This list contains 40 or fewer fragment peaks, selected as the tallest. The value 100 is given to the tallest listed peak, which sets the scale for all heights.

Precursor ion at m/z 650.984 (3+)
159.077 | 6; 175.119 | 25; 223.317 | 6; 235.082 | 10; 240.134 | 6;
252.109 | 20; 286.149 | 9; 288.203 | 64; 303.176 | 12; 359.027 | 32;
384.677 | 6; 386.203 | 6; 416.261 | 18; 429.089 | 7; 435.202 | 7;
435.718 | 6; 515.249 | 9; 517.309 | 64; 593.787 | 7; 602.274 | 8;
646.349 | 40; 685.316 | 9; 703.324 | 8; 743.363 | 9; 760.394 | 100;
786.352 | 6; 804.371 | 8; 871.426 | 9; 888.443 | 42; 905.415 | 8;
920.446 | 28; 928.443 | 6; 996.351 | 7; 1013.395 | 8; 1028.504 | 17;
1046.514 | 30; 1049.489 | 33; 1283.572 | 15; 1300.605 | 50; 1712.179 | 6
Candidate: KAADESTTTGTQNETLQR
Confidence: firm, 99%
Formula: C77H131N25O34
Theoretical neutral mass: 1949.9290 Da
Bonds covered: 13 of 17
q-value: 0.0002
Explained peaks: internal-TG (159.077) | y1 (175.119) | y2-NH3 (286.149) | y2 (303.176) | b4 (386.203) | y3 (416.261) | y7-H2O(2+) (435.718) | b5 (515.249) | y4 (517.309) | b6 (602.274) | y5 (646.349) | b7-H2O (685.316) | b7 (703.324) | y6-NH3 (743.363) | y6 (760.394) | b8-H2O (786.352) | b8 (804.371) | y7-NH3 (871.426) | y7 (888.443) | b9 (905.415) | y9-H2O (1028.504) | y9 (1046.514)

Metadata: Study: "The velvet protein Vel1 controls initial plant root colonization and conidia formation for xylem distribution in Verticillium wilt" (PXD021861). Organism of origin: Verticillium dahliae JR2. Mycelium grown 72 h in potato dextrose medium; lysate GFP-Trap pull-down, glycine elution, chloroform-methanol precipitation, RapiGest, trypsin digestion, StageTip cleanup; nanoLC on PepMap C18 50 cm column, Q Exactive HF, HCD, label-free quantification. Experimental condition: strain: JR2; material: mycelium; medium: potato dextrose medium; time: 72 h growth; extract: GFP-Trap affinity pull-down. The proteins were cleaved with trypsin. The instrument in this experiment was Q Exactive HF. Peaks come from MaxQuant's processed lists, in which most multiply charged fragments are given as 1+.